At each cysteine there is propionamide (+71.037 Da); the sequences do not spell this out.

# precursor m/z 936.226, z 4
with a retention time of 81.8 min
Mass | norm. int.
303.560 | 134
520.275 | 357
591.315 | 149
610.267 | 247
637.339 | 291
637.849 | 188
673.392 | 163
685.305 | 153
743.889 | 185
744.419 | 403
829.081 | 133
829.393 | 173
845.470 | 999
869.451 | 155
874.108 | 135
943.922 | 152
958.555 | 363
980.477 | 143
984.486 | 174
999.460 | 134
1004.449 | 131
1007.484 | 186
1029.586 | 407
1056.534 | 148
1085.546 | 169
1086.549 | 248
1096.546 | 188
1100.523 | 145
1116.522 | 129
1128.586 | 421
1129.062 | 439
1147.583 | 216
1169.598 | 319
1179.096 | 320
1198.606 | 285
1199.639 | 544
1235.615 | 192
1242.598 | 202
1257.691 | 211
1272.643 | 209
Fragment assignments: 673.392 y6, 744.419 y7 +A, 845.470 y8 +T, 958.555 y9 +I, 1029.586 y10 +A, 1257.691 y12 +PM, 1128.586 y21++, 1179.096 y22++ +T, 1086.549 b10, 1199.639 b11 +L, 743.889 b13++ +WT, 1169.598 b21++, 829.081 b22+++ +M(ox), 984.486 y18-NH3++, 591.315 b11-H2O++, 1096.546 b20-H2O++
Putative IDs: {"LGSELKLEDTLWTGLTDTHVQM(ox)PMAITAENLAVK": "leaning, 80%", "LGSELKLEDTLWTGLTDTHVQMPM(ox)AITAENLAVK": "doubtful, 10%"}
The site of the modification is ambiguous.
Observed mass: 3740.875 Da

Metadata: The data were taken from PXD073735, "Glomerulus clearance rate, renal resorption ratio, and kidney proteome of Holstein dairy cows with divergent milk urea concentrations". Biological source: Bos taurus. Sample details: strain: German Holstein; material: kidney cortex and medulla; medium: total mixed ration, 15% crude protein. Digestion enzyme: trypsin. Which instrument? Q Exactive HF.